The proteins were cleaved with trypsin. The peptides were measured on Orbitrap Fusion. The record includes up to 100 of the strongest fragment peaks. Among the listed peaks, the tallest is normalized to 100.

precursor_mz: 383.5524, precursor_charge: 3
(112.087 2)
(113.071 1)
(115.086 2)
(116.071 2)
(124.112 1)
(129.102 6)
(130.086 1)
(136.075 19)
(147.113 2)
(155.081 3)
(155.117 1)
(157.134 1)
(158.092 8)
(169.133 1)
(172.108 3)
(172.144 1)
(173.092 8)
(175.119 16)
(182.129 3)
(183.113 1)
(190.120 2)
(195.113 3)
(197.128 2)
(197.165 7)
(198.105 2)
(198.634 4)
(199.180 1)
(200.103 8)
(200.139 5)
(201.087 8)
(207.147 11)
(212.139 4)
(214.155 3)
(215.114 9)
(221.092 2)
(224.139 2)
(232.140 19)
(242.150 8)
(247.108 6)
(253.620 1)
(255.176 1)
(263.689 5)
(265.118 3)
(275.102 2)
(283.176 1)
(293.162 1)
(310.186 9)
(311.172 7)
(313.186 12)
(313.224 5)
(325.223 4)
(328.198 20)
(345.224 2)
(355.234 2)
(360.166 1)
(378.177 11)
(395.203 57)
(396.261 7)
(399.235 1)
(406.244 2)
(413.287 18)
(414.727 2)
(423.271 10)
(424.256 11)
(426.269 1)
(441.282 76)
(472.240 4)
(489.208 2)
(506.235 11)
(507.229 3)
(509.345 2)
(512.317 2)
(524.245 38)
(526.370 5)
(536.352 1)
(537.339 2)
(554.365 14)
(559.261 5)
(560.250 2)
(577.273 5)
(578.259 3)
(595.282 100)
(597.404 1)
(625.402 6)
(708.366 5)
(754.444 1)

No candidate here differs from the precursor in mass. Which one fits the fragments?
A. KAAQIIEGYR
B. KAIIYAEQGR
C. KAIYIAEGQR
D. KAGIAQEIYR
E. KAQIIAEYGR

(E)

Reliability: 99%
Assigned peaks: 112.087 imm. R-NH3, 136.075 imm. Y, 158.092 y(1)-NH3, 172.108 int(AQ-CO), 172.144 a(2), 173.092 int(AE-CO), 175.119 y(1), 182.129 b(2)-H2O, 183.113 b(2)-NH3, 198.105 y(3)++, 200.103 int(AQ), 200.139 b(2), 201.087 int(AE), 212.139 b(4)-H2O++, 214.155 int(QI-CO), 215.114 y(2)-NH3, 221.092 int(YG), 232.140 y(2), 242.150 int(QI), 253.620 y(4)-H2O++, 310.186 b(3)-H2O, 311.172 b(3)-NH3, 313.186 int(AQI), 328.198 b(3), 355.234 int(QII), 378.177 y(3)-NH3, 395.203 y(3), 413.287 a(4), 423.271 b(4)-H2O, 424.256 b(4)-NH3, 426.269 int(AQII), 441.282 b(4), 506.235 y(4)-H2O, 524.245 y(4), 526.370 a(5), 536.352 b(5)-H2O, 537.339 b(5)-NH3, 554.365 b(5), 577.273 y(5)-H2O, 578.259 y(5)-NH3, 595.282 y(5), 597.404 a(6), 625.402 b(6), 708.366 y(6), 754.444 b(7)